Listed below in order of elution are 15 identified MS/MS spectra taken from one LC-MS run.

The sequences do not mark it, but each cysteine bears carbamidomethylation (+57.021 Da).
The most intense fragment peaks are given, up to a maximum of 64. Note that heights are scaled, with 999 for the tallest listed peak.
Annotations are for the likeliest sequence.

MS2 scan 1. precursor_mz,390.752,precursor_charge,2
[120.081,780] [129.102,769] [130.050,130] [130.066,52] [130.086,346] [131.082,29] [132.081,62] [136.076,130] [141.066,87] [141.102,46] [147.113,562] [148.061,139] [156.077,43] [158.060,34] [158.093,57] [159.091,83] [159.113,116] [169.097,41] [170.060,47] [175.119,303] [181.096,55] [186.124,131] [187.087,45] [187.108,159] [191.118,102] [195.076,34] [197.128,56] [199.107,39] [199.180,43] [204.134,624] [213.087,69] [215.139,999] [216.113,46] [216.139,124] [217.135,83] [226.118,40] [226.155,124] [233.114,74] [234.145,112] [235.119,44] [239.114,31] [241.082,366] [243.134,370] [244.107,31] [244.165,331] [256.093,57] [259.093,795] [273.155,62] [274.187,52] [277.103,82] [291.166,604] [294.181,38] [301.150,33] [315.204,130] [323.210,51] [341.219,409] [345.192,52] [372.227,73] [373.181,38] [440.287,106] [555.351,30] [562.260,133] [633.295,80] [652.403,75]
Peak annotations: y_1 147.113, y_2 244.165, y_3 341.219, y_5 555.351, y_6 652.403, b_2 226.155, b_4 440.287, y_1-H2O 129.102, y_1-NH3 130.086, y_3-H2O 323.210
ID: KPTLPPK - confident, 99%
Matched intensity: 26%
Bond coverage: 5 of 6

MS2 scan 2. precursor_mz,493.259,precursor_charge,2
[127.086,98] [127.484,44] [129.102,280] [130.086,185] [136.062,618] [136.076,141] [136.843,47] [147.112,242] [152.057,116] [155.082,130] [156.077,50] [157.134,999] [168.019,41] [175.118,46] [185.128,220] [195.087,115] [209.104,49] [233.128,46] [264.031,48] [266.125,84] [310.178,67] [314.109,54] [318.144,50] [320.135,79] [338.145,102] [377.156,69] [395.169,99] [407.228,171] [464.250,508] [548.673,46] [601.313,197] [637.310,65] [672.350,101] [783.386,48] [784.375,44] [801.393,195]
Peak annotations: y_1 147.112, y_2 310.178, y_3 407.228, y_4 464.250, y_5 601.313, y_6 672.350, y_7 801.393, b_2 185.128, y_1-H2O 129.102, y_1-NH3 130.086, y_7-H2O 783.386, y_7-NH3 784.375, a_2 157.134, int GP-CO 127.086, int GP 155.082, int HG 195.087, int AH 209.104, int AHG 266.125, int GPY 318.144, int EAH-H2O 320.135, int EAH 338.145, int EAHG 395.169, immonium Y 136.076
ID: AIEAHGPYK - confident, 99%
Matched intensity: 77%
Bond coverage: 7 of 8

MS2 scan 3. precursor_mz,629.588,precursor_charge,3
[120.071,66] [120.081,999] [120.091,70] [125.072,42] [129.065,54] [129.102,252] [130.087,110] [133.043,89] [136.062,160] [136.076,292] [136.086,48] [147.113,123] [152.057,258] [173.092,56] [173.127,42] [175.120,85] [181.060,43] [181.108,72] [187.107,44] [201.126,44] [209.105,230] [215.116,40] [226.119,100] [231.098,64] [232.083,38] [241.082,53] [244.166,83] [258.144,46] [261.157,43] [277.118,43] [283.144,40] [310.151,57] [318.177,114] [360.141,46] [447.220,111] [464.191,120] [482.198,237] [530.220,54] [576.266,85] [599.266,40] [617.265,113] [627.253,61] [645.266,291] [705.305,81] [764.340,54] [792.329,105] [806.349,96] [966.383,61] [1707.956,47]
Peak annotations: y_1 147.113, y_2 261.157, y_3 318.177, y_4 447.220, y_5 576.266, y_6 705.305, y_7 806.349, y_8 966.383, b_2 209.105, b_3 310.151, b_5 482.198, b_6 645.266, b_7 792.329, y_1-H2O 129.102, y_1-NH3 130.087, b_5-H2O 464.191, b_6-H2O 627.253, a_2 181.108, a_6 617.265, a_7 764.340, int AT 173.092, int TE 231.098, int FE 277.118, int TEE 360.141, immonium F 120.081, immonium C(cam) 133.043, immonium Y 136.076
ID: HATGDYFECTEEEGNK - confident, 99%
Matched intensity: 73%
Bond coverage: 13 of 15

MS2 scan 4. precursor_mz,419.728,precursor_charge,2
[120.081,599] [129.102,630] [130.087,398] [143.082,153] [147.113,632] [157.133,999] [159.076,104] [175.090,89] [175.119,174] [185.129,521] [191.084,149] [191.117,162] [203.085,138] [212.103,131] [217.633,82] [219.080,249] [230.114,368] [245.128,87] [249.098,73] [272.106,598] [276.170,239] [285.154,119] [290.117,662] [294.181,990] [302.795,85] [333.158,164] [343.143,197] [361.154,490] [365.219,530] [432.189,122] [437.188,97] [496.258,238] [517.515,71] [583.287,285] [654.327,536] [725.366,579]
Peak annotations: y_1 147.113, y_2 294.181, y_3 365.219, y_4 496.258, y_5 583.287, y_6 654.327, y_7 725.366, b_2 185.129, y_1-H2O 129.102, y_1-NH3 130.087, y_2-H2O 276.170, a_2 157.133, int AA 143.082, int AS 159.076, int MA-CO 175.090, int SM-CO 191.084, int MA 203.085, int AAS-H2O 212.103, int SM 219.080, int AAS 230.114, int ASM-H2O 272.106, int ASM 290.117, int AASM 361.154, int SMAF 437.188, immonium F 120.081
ID: IAASMAFK - confident, 99%
Matched intensity: 89%
Bond coverage: 7 of 7

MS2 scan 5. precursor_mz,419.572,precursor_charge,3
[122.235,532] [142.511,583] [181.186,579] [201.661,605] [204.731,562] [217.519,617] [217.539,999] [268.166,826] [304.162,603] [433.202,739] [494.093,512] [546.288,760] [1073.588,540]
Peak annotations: y_2 304.162, y_3 433.202, y_4 546.288, int PAV 268.166
ID: KLPAVAMLEER - fairly confident, 90%
Matched intensity: 35%
Bond coverage: 3 of 10

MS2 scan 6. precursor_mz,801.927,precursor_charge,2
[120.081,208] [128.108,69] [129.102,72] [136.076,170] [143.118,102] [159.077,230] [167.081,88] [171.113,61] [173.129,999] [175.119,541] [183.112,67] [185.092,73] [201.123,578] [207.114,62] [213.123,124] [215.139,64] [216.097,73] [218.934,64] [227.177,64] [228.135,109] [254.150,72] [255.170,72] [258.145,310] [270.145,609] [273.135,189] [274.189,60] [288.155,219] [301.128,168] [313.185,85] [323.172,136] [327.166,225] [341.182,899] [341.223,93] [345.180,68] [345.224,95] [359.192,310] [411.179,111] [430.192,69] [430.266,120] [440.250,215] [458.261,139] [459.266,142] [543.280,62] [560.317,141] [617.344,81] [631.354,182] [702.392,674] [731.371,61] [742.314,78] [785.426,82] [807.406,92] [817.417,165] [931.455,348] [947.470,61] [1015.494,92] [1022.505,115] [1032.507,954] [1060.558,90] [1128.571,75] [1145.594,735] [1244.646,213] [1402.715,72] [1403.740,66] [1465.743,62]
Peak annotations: y_1 175.119, y_2 274.189, y_3 345.224, y_4 459.266, y_5 560.317, y_6 631.354, y_7 702.392, y_8 817.417, y_9 931.455, y_10 1032.507, y_11 1145.594, y_12 1244.646, y_14 1402.715, b_2 201.123, b_3 288.155, b_4 359.192, b_5 458.261, y_5-NH3 543.280, y_10-NH3 1015.494, y_11-NH3 1128.571, b_2-H2O 183.112, b_3-H2O 270.145, b_4-H2O 341.182, b_5-H2O 440.250, a_2 173.129, a_5 430.266, int AV-CO 143.118, int SA 159.077, int AV 171.113, int IT 215.139, int TN 216.097, int SAV 258.145
ID: SISAVITNDAATNAVR - confident, 99%
Matched intensity: 75%
Bond coverage: 14 of 15

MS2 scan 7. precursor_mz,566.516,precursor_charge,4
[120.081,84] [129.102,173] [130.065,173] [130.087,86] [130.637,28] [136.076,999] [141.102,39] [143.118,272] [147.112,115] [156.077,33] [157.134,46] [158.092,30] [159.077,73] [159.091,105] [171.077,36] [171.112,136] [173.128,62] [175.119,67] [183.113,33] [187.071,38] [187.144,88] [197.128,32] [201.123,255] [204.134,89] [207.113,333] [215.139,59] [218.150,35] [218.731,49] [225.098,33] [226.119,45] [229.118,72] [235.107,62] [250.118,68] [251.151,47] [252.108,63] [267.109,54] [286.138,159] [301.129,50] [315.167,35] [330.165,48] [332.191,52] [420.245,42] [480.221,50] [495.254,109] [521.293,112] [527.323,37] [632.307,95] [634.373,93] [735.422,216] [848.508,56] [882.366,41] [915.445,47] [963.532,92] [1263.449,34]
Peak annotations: y_1 147.112, y_2 204.134, y_3 332.191, y_4 495.254, y_5 632.307, b_2 235.107, y_1-H2O 129.102, y_1-NH3 130.087, y_3-NH3 315.167, a_2 207.113, int TDL 330.165, int VNHE 480.221, immonium Y 136.076, immonium W 159.091
ID: AYVNHEWTDLDSSLHYQGK - fairly confident, 90%
Matched intensity: 44%
Bond coverage: 6 of 18
Probable second peptide in the scan: GLDITITTTAK/2 at m/z 567.32, with b_2 171.112, y_2 218.150, b_3 286.138, y_4 420.245, y_5 521.293, y_6 634.373, y_7 735.422, y_8 848.508, y_9 963.532

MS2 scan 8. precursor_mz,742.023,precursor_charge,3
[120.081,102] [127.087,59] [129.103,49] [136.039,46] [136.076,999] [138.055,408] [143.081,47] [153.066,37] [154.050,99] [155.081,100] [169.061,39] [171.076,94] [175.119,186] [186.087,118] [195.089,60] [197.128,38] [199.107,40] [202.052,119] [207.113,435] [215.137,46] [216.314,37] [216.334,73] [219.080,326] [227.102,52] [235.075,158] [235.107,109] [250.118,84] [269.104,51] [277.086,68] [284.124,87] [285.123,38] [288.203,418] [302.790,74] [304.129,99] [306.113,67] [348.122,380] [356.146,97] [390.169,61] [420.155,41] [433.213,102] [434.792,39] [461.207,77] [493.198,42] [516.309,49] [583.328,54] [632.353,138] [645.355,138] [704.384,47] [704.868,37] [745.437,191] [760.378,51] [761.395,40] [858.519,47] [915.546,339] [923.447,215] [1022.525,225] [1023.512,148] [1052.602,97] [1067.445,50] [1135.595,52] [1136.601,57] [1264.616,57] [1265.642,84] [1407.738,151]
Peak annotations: y_1 175.119, y_5 632.353, y_6 745.437, y_7 858.519, y_8 915.546, y_9 1052.602, y_12 1407.738, b_2 235.107, b_3-H2O 304.129, a_2 207.113, int SM[Oxidation]A 306.113, int PEE 356.146, int SM[Oxidation]AN 420.155, immonium Y 136.076
ID: AYSM[Oxidation]ANYPEEHGIIMLNVR - fairly confident, 90%
Matched intensity: 38%
Bond coverage: 8 of 18

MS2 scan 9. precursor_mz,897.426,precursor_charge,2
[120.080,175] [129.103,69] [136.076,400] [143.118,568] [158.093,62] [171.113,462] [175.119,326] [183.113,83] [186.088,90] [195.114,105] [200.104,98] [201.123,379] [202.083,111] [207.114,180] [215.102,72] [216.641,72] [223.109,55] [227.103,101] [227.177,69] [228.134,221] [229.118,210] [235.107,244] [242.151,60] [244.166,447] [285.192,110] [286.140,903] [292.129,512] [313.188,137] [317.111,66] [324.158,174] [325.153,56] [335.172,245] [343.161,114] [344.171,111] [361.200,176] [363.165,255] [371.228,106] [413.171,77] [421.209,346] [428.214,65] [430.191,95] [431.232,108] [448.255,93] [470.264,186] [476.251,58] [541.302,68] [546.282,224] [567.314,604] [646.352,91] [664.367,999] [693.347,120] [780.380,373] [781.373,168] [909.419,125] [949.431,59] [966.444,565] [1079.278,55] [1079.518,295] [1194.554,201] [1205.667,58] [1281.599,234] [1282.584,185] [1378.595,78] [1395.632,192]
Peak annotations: y_1 175.119, y_2 361.200, y_4 546.282, y_5 693.347, y_6 780.380, y_7 909.419, y_8 966.444, y_9 1079.518, y_10 1194.554, y_12 1395.632, b_2 171.113, b_3 286.140, y_1-NH3 158.093, y_2-NH3 344.171, y_12-NH3 1378.595, a_2 143.118, int SFG 292.129, int NSD 317.111, int DLN 343.161, int DLNS 430.191, immonium F 120.080
ID: AVDLNSDLGESFGQWR - confident, 99%
Matched intensity: 43%
Bond coverage: 12 of 15

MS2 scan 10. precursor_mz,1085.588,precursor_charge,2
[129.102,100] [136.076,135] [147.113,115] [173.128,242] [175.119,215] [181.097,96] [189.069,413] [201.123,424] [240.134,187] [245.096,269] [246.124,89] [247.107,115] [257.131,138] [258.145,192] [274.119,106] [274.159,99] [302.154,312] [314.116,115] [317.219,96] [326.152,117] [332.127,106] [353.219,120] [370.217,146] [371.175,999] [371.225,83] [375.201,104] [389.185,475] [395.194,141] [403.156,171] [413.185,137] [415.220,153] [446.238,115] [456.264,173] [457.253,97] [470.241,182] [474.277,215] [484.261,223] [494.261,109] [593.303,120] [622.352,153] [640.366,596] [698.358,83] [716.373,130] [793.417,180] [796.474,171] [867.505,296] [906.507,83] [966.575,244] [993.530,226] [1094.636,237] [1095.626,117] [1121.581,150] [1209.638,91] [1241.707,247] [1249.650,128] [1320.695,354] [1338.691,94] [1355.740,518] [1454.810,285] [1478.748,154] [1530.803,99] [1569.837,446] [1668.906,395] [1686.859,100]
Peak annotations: y_1 147.113, y_3 317.219, y_6 640.366, y_7 796.474, y_8 867.505, y_9 966.575, y_10 1094.636, y_11 1241.707, y_12 1355.740, y_13 1454.810, y_14 1569.837, y_15 1668.906, b_2 189.069, b_3 302.154, b_4 389.185, b_14 1530.803, y_1-H2O 129.102, y_6-H2O 622.352, b_4-H2O 371.175, b_5-H2O 484.261, b_7-H2O 698.358, a_3 274.159, int IS-CO 173.128, int IS 201.123, int GIS-H2O 240.134, int GIS 258.145, int PPEA 395.194, int SIVD 415.220, int PPEAV 494.261
ID: MGISIVDVNFQVARPPEAVK - confident, 99%
Matched intensity: 62%
Bond coverage: 15 of 19
Probable second peptide in the scan: QYEPM[Oxidation]SVAQQSLSLFAAER/2 at m/z 1086.03, with y_1 175.119, y_3 375.201, y_4 446.238, y_5 593.303, y_7 793.417, y_8 906.507, y_9 993.530, y_11 1249.650, y_12 1320.695

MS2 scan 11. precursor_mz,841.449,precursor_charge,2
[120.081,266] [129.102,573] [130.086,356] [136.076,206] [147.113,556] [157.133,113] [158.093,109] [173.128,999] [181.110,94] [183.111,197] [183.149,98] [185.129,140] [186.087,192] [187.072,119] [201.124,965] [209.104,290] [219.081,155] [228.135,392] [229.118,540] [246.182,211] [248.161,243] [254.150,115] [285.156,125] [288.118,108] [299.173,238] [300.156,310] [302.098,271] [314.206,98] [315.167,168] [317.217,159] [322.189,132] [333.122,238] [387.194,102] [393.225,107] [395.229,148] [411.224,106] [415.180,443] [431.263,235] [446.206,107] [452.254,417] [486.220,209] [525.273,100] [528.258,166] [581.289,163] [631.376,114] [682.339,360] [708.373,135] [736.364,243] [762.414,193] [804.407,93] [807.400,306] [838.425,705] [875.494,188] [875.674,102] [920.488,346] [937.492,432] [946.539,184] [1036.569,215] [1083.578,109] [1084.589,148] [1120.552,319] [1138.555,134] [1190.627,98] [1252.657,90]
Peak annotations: y_1 147.113, y_2 246.182, y_3 317.217, y_4 431.263, y_6 631.376, y_7 762.414, y_8 875.494, y_9 946.539, y_10 1083.578, b_2 229.118, b_3 300.156, b_4 415.180, b_5 528.258, b_7 736.364, b_8 807.400, b_9 920.488, b_11 1138.555, y_1-H2O 129.102, y_1-NH3 130.086, b_6-H2O 581.289, b_11-H2O 1120.552, a_2 201.124, int LA-CO 157.133, int NA-CO 158.093, int AH-CO 181.110, int LA 185.129, int NA 186.087, int DA 187.072, int AH 209.104, int MS 219.081, int IN 228.135, int NAV 285.156, int INA 299.173, int DAD 302.098, int SIN 315.167, int LAH 322.189, int LAHA 393.225, int MSIN 446.206
ID: LDADLAHALMSINAVK - confident, 99%
Matched intensity: 61%
Bond coverage: 14 of 15
Probable second peptide in the scan: SLLNAM[Oxidation]VVGVTEGFTK/2 at m/z 841.45, with y_2 248.161, b_3 314.206, y_3 395.229, y_6 682.339, y_8 838.425, y_9 937.492, y_10 1036.569

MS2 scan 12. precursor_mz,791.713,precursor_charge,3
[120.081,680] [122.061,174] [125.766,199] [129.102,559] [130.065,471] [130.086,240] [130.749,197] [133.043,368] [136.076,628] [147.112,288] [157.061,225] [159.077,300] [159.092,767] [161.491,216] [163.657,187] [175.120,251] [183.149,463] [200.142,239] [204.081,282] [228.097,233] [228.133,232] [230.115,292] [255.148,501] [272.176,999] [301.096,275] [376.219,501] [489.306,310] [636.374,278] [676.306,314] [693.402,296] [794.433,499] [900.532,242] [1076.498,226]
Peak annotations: y_1 147.112, y_3 376.219, y_4 489.306, y_5 636.374, y_6 693.402, y_7 794.433, b_6 676.306, y_1-H2O 129.102, y_1-NH3 130.086, a_2 272.176, int TG 159.077, int TQ 230.115, immonium F 120.081, immonium C(cam) 133.043, immonium W 159.092
ID: WLSTGMLCASAASNETGFLTQK - fairly confident, 90%
Matched intensity: 56%
Bond coverage: 7 of 21

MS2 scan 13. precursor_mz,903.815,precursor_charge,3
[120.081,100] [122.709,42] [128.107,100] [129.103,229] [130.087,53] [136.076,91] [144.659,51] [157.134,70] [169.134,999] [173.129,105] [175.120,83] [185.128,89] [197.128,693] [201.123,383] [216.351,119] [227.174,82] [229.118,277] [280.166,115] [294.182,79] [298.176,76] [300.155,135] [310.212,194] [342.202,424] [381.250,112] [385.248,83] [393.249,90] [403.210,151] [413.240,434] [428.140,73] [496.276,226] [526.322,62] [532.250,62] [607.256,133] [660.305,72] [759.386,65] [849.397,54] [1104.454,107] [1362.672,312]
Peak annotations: y_1 175.120, y_3 403.210, y_4 532.250, y_5 660.305, y_6 759.386, y_11 1362.672, b_2 201.123, b_3 298.176, b_3-H2O 280.166, a_2 173.129, int PVP 294.182, int LAD 300.155, int PVL 310.212, int PVLA 381.250, int PVPV 393.249, int PVLAD 496.276, immonium Y 136.076
ID: VTPVPVPVLADMKPETLYVQEPMR - fairly confident, 90%
Matched intensity: 35%
Bond coverage: 8 of 23
Probable second peptide in the scan: DIIAILGM[Oxidation]DELSEEDK/2 at m/z 903.94, with b_2 229.118, b_3 342.202, b_4 413.240, b_5 526.322, y_5 607.256

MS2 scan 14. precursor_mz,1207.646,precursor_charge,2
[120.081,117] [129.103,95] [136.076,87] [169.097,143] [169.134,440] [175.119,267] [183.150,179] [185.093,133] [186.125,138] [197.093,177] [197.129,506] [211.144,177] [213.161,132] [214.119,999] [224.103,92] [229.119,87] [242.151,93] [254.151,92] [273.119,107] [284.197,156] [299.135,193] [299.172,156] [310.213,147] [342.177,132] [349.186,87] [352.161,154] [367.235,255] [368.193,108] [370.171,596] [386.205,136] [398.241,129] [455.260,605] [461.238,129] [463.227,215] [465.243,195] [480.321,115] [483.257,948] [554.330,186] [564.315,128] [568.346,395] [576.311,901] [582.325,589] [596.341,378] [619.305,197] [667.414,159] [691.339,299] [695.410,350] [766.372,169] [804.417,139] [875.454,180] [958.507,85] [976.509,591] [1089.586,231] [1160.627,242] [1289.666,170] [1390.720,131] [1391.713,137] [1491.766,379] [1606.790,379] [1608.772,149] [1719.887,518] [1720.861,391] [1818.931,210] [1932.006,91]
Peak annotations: y_1 175.119, y_3 349.186, y_4 463.227, y_5 576.311, y_6 691.339, y_7 804.417, y_8 875.454, y_9 976.509, y_10 1089.586, y_11 1160.627, y_12 1289.666, y_13 1390.720, y_14 1491.766, y_15 1606.790, y_16 1719.887, y_17 1818.931, b_2 211.144, b_6 483.257, b_7 596.341, b_8 695.410, b_6-H2O 465.243, a_2 183.150, a_6 455.260, a_7 568.346, a_8 667.414, int PS 185.093, int LV 213.161, int ID 229.119, int GAL 242.151, int SGGA 273.119, int ALV 284.197, int PSGG 299.135, int GGAL 299.172, int PSGGA 370.171, y_13 isotope 1391.713
ID: LPSGGALVIDTTEALTAIDINSSR - confident, 99%
Matched intensity: 62%
Bond coverage: 18 of 23

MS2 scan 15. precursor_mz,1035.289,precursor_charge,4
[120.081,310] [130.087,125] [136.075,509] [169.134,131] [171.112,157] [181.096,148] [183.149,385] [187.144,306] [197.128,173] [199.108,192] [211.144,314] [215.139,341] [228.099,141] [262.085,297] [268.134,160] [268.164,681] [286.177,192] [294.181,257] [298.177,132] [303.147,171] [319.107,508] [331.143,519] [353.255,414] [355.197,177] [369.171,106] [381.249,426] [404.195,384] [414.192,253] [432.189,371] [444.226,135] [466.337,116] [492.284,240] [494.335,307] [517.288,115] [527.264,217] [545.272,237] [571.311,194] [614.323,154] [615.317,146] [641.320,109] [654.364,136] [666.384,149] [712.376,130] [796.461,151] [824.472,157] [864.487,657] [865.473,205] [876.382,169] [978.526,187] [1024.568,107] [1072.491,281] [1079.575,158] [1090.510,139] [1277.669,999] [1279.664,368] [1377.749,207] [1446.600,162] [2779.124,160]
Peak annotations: y_2 294.181, y_6 666.384, y_8 864.487, y_9 978.526, y_10 1079.575, y_12 1277.669, b_2 262.085, b_3 319.107, b_4 432.189, b_5 545.272, b_8 876.382, b_10 1090.510, y_1-NH3 130.087, b_5-H2O 527.264, b_10-H2O 1072.491, a_4 404.195, int PIG 268.164, int TIA 286.177, int VPT 298.177, int CGI 331.143, int PIGI 381.249, int CGIL 444.226, int PIGII 494.335, int PTSTAI 571.311, int PIGIIC 654.364, immonium F 120.081, immonium Y 136.075
ID: TCGILSEDLTYGTITIAEPIGIICGIVPTTNPTSTAIFK - fairly confident, 90%
Matched intensity: 59%
Bond coverage: 12 of 38

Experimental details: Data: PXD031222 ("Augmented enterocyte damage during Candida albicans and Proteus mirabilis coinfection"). The study covers Candida albicans and Proteus mirabilis HI4320. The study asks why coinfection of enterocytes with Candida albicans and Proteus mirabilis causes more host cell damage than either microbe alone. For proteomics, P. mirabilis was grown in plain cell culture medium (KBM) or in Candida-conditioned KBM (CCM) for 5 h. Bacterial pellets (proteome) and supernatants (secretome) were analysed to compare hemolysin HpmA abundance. Conditions of this sample: strain: HI4320; medium: KBM cell culture medium; treatment: none (unconditioned medium); time: 5 h. For digestion, trypsin was used. MS/MS acquired on Q Exactive HF.